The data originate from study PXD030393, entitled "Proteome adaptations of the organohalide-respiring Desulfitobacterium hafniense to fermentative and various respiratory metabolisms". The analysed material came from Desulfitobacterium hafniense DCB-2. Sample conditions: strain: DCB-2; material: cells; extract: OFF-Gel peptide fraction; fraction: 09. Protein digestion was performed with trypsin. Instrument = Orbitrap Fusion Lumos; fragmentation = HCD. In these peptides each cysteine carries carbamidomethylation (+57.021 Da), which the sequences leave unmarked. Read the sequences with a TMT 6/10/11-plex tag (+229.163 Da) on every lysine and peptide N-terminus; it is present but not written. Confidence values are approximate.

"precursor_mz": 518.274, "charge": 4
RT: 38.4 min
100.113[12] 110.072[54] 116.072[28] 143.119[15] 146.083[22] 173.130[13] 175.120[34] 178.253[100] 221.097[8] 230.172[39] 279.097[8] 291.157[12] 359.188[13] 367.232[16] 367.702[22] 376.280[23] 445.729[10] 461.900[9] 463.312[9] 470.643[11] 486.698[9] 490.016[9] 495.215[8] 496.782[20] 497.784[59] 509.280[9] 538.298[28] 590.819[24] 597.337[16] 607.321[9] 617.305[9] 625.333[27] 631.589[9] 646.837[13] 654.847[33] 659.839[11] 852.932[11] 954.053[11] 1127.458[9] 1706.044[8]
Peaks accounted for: 376.280 = y1 +K, 463.312 = y2 +S, 497.784 = y6^2+, 590.819 = y8^2+ +GE, 654.847 = y9^2+ +Q, 367.232 = b1 +H, 538.298 = b3 +GN, 625.333 = b4 +S, 445.729 = b6^2+ +HQ, 607.321 = b4-H2O, 597.337 = a4, 110.072 = Imm-H, 230.172 = tag ion
Assignment: HGNSHQGEPRDYSK 99%
Calculated monoisotopic mass: 2069.0444 Da
Explained intensity: 44%
From protein: Keratin, type I cytoskeletal 10 (KRT10, P13645)